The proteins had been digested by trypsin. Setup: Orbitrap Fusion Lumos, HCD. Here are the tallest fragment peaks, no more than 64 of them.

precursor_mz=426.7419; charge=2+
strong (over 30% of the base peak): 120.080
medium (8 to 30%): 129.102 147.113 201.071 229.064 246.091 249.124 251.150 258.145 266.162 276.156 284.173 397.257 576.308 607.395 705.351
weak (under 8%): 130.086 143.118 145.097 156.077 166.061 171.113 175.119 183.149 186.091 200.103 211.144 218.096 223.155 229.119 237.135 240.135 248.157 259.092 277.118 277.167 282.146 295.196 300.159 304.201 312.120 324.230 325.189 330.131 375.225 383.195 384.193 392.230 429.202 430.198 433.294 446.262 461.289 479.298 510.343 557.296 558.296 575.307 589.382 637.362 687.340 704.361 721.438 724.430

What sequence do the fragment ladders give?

The precursor's neutral mass is 851.469 Da, given m/z 426.7419 and charge 2+.

y fragments, read from the C-terminus, starting with one water and one proton (19.018):
y1 147.113: +128.095 = K
y2 284.173: +137.060 = H
y3 397.257: +113.084 = L/I
y4 510.343: +113.086 = L/I
y5 607.395: +97.052 = P
y6 721.438: +114.043 = N
Going from the last y ion to the whole peptide (MH+): 131.04 = M

matched_peptide = MNPIIHK; calculated_mass = 851.469 Da. The mass differences alone cannot distinguish L from I.

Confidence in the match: 0.99
Fragment annotation:
129.10 → y1-H2O
130.09 → y1-NH3
147.11 → y1
218.10 → a2
229.06 → b2-NH3
246.09 → b2
266.16 → y2-H2O
284.17 → y2
304.20 → y5 2+
324.23 → int. PII
325.19 → int. NPI
397.26 → y3
461.29 → int. PIIH
510.34 → y4
607.40 → y5
721.44 → y6